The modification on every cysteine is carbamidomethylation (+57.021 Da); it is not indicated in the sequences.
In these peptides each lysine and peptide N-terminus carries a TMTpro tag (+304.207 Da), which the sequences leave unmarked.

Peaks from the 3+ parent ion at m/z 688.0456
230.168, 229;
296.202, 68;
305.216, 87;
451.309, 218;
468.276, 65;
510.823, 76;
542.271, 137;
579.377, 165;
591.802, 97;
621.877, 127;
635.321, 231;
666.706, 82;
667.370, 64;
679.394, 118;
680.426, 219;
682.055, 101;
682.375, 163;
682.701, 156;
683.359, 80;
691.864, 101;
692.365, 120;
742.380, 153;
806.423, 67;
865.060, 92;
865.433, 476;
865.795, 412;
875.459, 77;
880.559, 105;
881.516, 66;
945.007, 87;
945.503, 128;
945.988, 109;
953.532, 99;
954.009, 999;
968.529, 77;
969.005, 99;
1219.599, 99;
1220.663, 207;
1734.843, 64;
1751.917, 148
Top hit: NRESYEVSLTQK (prob. 99%)
Elemental formula: C77[13C]14H150N20[15N]4O29; Monoisotopic mass: 2061.1352 Da; Cleavages seen: 6 of 11; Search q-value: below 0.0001; Protein match: OCIA domain-containing protein 1 (OCIAD1, Q9NX40); Residues: 206-217; Taxon: Homo sapiens; Precursor neutral mass: 2061.115 Da
Identified fragments: 305.216 cleaved tag | 542.271 b6^2 | 579.377 y2 | 591.802 b7^2 | 635.321 b8^2 | 680.426 y3 | 682.055 parent-H2O^3 | 682.375 parent-NH3^3 | 683.359 b9-NH3^2 | 691.864 b9^2 | 692.365 b9^2 13C | 742.380 b10^2 | 806.423 b11^2

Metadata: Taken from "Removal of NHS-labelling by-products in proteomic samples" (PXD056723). Species in the dataset: Homo sapiens and Bos taurus. Experimental condition: strain: Expi293; material: cell line tryptic peptides; treatment: Tris quench. Digestion of the proteins employed trypsin. Run on Orbitrap Ascend, fragmented with HCD.